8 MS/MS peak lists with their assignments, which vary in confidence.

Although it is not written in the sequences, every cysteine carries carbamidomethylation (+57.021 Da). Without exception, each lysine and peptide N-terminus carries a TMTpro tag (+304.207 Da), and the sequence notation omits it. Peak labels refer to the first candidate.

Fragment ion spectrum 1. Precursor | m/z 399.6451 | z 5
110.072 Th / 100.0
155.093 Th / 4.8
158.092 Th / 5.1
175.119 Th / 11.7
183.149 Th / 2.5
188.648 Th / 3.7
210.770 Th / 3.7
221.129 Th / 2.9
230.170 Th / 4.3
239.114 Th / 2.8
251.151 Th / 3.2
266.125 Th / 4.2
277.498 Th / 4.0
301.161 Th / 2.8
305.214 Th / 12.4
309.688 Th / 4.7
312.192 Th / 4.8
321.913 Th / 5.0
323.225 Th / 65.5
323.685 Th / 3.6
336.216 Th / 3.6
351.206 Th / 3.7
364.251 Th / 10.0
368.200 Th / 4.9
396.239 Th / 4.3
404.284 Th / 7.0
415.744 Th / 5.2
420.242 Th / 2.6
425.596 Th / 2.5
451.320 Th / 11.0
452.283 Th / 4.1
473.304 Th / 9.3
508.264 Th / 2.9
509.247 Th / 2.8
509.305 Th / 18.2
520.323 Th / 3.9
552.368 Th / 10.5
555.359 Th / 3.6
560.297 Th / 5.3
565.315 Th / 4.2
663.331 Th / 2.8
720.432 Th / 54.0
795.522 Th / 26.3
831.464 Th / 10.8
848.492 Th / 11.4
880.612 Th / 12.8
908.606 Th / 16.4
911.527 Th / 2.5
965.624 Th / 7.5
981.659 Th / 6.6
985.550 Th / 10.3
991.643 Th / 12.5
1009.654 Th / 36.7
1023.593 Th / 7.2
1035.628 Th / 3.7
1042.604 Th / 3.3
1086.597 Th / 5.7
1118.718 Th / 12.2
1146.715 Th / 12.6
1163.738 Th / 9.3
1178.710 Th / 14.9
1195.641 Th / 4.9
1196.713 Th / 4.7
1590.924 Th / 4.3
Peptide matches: unassigned

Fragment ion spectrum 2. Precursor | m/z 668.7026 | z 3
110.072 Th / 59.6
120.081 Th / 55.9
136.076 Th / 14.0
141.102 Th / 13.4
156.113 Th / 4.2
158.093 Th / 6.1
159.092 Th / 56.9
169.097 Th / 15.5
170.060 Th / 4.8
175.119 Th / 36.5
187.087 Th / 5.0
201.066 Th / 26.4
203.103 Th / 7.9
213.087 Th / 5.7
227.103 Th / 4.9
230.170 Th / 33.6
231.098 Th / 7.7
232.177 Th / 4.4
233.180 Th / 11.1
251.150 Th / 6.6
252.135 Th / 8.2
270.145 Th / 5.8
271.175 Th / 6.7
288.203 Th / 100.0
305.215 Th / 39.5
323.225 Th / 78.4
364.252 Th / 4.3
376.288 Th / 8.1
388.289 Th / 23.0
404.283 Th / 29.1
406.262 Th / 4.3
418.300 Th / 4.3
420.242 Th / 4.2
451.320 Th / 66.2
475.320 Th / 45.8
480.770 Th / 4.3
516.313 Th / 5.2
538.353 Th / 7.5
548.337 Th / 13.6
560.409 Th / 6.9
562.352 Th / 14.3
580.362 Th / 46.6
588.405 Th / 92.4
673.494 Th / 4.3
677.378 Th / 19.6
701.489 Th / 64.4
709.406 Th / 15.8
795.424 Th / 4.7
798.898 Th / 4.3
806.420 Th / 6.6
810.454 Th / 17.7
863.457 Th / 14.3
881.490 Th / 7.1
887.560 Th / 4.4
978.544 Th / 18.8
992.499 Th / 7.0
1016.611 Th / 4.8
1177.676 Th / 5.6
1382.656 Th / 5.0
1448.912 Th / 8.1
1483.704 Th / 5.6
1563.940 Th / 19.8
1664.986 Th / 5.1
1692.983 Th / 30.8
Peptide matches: not identified

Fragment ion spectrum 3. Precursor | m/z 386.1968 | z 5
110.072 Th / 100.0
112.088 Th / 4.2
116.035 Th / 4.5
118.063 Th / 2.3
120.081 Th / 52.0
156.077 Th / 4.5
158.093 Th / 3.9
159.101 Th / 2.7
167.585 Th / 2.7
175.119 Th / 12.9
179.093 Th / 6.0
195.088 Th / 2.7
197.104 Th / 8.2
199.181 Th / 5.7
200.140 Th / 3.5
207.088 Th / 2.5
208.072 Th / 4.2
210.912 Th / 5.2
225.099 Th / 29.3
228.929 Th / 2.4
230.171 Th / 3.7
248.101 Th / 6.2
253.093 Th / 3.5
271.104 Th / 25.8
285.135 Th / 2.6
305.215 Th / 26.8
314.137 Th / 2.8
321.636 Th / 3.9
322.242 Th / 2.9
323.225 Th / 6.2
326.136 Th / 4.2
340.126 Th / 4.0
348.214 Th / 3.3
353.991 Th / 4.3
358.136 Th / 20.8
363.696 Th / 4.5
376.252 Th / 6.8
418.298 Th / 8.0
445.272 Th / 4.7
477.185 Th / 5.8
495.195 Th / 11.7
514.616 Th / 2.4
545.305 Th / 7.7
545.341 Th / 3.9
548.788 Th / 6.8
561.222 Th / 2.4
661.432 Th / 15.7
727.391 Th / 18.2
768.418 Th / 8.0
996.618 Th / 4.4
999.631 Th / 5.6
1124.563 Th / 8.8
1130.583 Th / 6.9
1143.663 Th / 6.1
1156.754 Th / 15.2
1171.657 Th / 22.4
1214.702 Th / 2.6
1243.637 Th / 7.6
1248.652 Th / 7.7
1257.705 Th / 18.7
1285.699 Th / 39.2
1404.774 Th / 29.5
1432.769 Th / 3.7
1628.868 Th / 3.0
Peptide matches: not identified

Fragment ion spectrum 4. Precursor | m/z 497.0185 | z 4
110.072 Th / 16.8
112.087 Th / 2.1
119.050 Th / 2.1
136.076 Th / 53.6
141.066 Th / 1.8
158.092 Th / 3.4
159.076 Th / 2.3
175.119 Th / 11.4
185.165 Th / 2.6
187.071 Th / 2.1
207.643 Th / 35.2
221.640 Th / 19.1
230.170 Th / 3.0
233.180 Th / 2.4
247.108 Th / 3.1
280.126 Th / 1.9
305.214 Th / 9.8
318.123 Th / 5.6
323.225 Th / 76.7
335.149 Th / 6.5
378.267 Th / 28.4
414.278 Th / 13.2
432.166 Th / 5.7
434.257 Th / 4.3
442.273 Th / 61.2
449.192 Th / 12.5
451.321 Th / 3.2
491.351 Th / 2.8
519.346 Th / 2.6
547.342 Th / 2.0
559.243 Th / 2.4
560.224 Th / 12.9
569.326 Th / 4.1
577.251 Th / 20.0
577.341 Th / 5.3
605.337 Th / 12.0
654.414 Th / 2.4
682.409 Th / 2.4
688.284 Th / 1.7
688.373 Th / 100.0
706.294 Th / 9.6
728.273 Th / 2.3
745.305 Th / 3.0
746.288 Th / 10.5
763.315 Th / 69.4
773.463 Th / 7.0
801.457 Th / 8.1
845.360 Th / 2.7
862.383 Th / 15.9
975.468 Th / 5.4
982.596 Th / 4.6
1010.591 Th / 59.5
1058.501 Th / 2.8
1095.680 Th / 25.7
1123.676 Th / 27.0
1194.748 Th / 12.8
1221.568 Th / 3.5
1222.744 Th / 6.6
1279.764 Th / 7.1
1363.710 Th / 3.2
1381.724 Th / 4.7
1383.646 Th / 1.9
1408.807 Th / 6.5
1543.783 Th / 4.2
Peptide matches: unidentified

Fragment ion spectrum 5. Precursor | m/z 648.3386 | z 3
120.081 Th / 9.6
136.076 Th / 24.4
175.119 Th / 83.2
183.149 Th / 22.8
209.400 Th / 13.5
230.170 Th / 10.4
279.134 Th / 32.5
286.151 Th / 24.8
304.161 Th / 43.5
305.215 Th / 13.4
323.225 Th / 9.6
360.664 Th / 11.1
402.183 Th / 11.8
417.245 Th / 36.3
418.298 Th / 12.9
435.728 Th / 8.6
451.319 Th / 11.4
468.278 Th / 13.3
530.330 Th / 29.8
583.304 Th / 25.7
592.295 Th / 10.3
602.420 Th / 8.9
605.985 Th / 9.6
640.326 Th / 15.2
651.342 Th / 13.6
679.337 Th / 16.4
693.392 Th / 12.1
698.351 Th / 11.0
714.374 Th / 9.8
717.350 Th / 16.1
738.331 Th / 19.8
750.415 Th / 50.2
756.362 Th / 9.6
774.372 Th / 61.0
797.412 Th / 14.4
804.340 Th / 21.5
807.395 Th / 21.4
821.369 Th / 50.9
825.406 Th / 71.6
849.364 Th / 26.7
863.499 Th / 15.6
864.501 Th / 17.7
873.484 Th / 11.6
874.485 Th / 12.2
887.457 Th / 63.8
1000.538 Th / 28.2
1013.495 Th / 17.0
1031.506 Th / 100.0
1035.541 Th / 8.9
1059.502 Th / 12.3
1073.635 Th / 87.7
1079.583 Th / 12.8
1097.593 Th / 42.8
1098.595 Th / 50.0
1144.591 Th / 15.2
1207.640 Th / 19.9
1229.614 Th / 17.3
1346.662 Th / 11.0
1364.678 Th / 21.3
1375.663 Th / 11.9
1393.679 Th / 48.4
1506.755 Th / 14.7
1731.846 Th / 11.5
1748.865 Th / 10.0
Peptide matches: not identified

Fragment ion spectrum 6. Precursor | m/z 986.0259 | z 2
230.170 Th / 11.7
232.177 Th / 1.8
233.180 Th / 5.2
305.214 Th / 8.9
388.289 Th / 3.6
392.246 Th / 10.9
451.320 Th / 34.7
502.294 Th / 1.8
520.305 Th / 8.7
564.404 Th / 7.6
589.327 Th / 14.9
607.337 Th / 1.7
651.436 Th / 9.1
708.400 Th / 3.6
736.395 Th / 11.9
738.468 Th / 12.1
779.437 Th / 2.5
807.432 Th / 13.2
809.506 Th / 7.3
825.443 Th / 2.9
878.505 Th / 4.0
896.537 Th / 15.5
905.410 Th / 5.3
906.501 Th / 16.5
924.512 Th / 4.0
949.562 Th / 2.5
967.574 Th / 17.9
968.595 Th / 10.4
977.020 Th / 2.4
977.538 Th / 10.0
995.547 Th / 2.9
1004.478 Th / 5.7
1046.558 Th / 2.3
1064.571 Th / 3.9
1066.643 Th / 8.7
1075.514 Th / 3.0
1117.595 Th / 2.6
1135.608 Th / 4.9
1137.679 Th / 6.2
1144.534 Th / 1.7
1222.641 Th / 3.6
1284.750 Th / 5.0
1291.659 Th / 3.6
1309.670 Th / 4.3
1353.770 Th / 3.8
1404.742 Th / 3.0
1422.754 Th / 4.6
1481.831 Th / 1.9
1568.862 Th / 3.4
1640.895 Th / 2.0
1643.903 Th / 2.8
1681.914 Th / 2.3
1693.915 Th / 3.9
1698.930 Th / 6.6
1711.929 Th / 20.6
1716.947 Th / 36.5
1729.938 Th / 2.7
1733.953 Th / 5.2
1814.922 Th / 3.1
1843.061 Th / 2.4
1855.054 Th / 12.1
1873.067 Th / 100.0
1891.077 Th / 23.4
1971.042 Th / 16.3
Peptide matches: unassigned

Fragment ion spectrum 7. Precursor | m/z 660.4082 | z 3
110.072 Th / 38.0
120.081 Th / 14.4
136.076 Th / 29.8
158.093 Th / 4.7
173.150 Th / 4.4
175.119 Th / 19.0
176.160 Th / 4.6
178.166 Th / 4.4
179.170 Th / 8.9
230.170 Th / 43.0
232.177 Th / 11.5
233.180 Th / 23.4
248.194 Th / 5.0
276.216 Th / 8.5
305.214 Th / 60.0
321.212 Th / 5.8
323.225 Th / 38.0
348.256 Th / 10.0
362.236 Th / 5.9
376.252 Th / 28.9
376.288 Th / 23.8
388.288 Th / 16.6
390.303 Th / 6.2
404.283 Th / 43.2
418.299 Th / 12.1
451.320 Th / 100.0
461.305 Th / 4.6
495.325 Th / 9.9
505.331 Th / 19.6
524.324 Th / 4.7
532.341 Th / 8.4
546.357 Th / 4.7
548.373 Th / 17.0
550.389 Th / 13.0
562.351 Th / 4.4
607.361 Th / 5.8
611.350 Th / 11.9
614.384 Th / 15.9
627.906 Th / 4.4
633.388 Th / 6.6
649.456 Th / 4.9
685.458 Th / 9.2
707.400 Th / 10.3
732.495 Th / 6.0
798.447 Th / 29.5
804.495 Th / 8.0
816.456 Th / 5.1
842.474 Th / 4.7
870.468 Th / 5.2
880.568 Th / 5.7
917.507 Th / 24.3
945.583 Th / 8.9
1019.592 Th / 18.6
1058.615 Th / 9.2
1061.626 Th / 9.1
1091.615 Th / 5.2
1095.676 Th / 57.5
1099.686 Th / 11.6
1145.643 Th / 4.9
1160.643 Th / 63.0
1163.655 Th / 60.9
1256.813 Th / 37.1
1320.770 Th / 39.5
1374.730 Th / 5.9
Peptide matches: unassigned

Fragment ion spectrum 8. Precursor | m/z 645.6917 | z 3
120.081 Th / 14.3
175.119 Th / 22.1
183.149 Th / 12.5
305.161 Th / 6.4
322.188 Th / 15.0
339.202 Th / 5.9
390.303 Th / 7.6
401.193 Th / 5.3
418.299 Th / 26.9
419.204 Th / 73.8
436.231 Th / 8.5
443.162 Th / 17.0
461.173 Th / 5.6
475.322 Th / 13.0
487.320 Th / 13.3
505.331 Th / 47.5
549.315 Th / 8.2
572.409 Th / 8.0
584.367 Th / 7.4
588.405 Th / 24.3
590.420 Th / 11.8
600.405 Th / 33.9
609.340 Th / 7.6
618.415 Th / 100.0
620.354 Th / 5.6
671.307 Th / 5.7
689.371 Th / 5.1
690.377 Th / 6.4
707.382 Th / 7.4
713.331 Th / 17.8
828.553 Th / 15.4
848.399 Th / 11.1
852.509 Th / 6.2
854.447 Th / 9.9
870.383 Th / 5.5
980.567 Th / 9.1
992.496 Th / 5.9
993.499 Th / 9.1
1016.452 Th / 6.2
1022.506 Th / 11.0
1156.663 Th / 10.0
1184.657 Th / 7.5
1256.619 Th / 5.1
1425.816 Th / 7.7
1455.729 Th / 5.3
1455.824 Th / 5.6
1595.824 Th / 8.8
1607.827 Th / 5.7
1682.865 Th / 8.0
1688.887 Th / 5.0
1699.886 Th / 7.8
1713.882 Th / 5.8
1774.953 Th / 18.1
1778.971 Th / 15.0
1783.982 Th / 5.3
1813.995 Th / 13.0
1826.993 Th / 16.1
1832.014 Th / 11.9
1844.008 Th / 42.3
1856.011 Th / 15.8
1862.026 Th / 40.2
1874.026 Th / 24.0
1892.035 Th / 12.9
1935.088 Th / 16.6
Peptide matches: no peptide assigned

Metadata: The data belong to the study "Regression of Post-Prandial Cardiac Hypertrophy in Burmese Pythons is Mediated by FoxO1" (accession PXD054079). Sample organism: Python bivittatus. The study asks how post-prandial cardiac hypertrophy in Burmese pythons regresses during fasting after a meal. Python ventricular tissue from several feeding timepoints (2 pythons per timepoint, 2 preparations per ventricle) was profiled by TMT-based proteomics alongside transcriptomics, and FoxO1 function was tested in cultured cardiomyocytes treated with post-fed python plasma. Cleavage enzyme: trypsin. Tandem mass spectra were obtained on Q Exactive HF-X. Fragment m/z values are singly charged equivalents where a charge could be assigned, and as recorded otherwise.